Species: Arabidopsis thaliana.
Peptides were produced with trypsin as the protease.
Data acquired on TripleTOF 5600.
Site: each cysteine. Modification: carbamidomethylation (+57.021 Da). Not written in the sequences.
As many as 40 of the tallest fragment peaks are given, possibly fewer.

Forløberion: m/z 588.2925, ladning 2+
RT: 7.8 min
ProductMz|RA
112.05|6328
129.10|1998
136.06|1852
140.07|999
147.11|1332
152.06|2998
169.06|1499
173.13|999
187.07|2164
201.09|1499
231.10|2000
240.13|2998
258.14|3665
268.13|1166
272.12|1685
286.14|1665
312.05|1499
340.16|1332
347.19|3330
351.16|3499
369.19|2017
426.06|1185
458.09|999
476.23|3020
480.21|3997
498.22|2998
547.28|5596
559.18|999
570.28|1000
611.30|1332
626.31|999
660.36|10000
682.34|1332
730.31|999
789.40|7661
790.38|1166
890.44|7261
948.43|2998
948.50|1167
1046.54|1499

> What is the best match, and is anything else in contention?
EGVTEIAEAEK
Chance of being right: 0.99

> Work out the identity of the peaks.
y1-18 (129.10) | y1 (147.11) | b2-18 (169.06) | b2 (187.07) | AE internal (201.09) | TE internal (231.10) | a3 (258.14) | b3-18 (268.13) | AEA internal (272.12) | b3 (286.14) | y3 (347.19) | y4 (476.23) | b5-18 (498.22) | y5 (547.28) | b6-18 (611.30) | y6 (660.36) | b7-18 (682.34) | y7 (789.40) | y8 (890.44) | y10 (1046.54)

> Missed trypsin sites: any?
No site was missed.

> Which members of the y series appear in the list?
y1, y3, y4, y5, y6, y7, y8 and y10.